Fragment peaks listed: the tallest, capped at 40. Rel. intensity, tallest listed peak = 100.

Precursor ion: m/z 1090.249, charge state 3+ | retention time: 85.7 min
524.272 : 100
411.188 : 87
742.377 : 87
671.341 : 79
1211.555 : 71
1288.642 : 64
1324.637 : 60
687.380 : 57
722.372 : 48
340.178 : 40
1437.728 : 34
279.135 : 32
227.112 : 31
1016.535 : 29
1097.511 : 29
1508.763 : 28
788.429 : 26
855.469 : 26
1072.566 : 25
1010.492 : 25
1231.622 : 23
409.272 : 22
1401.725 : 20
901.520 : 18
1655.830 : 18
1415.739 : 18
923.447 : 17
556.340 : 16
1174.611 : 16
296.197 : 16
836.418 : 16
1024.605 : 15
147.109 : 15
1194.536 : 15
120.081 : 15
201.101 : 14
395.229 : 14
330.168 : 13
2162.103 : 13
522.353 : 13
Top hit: LSELLLQNIFEDIPELIGGSADLTPSNLTR (confidence 0.90)
PTMs: none
Elemental formula: C145H238N36O49
Calculated monoisotopic mass: 3267.7238 Da
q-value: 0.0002
Precursor neutral mass: 3267.725 Da
Order taken from the database: L1-E3, L6-I9, F10-D12, I13-L16, S20-A21, P25-R30
Assignments:
524.272 : 100 [none]
411.188 : 87 [none]
742.377 : 87 [none]
671.341 : 79 [none]
1211.555 : 71 [none]
1288.642 : 64 [y13]
1324.637 : 60 [none]
687.380 : 57 [y6]
722.372 : 48 [none]
340.178 : 40 [none]
1437.728 : 34 [none]
279.135 : 32 [none]
227.112 : 31 [none]
1016.535 : 29 [y9]
1097.511 : 29 [none]
1508.763 : 28 [none]
788.429 : 26 [y7]
855.469 : 26 [none]
1072.566 : 25 [none]
1010.492 : 25 [none]
1231.622 : 23 [y12]
409.272 : 22 [none]
1401.725 : 20 [y14]
901.520 : 18 [y8]
1655.830 : 18 [none]
1415.739 : 18 [b12]
923.447 : 17 [none]
556.340 : 16 [b5]
1174.611 : 16 [y11]
296.197 : 16 [none]
836.418 : 16 [none]
1024.605 : 15 [b9]
147.109 : 15 [none]
1194.536 : 15 [none]
120.081 : 15 [imm(F)]
201.101 : 14 [none]
395.229 : 14 [none]
330.168 : 13 [b3]
2162.103 : 13 [none]
522.353 : 13 [none]

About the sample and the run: The protease used was trypsin.